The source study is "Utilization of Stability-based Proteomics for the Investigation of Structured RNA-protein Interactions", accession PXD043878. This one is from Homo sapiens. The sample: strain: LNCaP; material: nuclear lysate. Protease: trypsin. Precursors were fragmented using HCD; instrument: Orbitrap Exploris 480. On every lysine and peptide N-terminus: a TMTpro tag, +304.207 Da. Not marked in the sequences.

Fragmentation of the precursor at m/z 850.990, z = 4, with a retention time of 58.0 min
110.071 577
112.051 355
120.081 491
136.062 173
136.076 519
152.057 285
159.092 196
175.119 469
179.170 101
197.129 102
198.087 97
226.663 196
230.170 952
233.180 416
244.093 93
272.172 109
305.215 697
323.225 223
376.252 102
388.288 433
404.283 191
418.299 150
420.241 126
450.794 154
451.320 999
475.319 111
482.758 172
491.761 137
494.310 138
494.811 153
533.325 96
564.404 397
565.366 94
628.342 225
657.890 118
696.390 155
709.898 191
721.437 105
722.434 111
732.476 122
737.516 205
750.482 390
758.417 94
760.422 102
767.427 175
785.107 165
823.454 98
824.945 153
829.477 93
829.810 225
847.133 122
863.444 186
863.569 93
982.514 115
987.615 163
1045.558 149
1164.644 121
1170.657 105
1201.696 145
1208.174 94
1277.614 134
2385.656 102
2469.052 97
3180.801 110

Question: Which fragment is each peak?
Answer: y(1) (451.320), y(2) (564.404), y(3) (750.482), y(4) (863.569), b(1) (737.516), b(2)^2 (450.794), b(3) (987.615), b(3)^2 (494.310), b(7)^2 (709.898), b(8)^2 (760.422), b(9)^2 (824.945), y(3)-H2O (732.476), immonium Y (136.076), immonium W (159.092), intact tag (305.215), b(3)^2 13C (494.811)

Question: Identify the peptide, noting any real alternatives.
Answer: KYSPGYNTEVGDKWIWLK (99%)